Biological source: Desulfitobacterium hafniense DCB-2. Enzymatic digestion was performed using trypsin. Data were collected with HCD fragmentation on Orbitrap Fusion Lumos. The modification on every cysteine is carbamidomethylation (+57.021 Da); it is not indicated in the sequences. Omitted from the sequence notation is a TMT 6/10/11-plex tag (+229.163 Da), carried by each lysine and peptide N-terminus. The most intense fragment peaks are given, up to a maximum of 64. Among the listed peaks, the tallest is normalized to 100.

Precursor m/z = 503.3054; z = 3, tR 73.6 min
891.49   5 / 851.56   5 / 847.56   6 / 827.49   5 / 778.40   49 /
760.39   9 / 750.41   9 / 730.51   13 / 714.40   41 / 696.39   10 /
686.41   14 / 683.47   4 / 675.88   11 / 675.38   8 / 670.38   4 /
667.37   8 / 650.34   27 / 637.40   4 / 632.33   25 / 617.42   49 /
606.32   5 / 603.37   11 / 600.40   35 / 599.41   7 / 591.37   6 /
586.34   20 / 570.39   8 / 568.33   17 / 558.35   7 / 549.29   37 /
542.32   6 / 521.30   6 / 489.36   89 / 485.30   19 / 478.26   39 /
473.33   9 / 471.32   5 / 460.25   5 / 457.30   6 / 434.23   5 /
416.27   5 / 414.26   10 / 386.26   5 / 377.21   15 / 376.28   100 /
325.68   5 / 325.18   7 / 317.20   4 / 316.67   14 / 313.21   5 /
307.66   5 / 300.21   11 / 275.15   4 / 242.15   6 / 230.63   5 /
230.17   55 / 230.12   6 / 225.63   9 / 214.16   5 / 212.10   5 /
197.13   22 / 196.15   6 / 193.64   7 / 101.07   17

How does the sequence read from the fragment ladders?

With m/z 503.3054 and charge 3+, the precursor has a neutral mass of 1506.894 Da.

y series read C-terminus first; origin at water plus a proton (19.018):
y1 376.28: +357.26 = K(+229.16)
y2 489.36: +113.08 = L/I
y3 617.42: +128.06 = Q
y4 730.51: +113.09 = L/I
MH+ minus the last y ion: 777.39 = a stretch of undetermined residues

b fragments, read from the N-terminus, starting with one proton (1.007):
b1 377.21: +376.20 = M(+15.99) with the terminal +229.16
b2 478.26: +101.05 = T
b3 549.29: +71.03 = A
b4 650.34: +101.05 = T
b5 778.40: +128.06 = Q
b6 891.49: +113.09 = L/I
Mass difference, last b ion to MH+ minus H2O: 598.40 = a stretch of undetermined residues

Result: M[Oxidation]TATQIQLK, 1506.885 Da (calculated). Telling L from I takes more than these masses.

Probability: 99%
Explained peaks:
101.07,imm Q
212.10,internal TQ-18
214.16,internal QI-28
230.12,internal TQ
230.17,intact tag
242.15,internal QI
376.28,y1
377.21,b1
414.26,b2-64
460.25,b2-18
478.26,b2
485.30,b3-64
489.36,y2
521.30,a3
549.29,b3
586.34,b4-64
599.41,y3-18
600.40,y3-17
617.42,y3
632.33,b4-18
650.34,b4
714.40,b5-64
730.51,y4
750.41,a5
760.39,b5-18
778.40,b5
827.49,b6-64
891.49,b6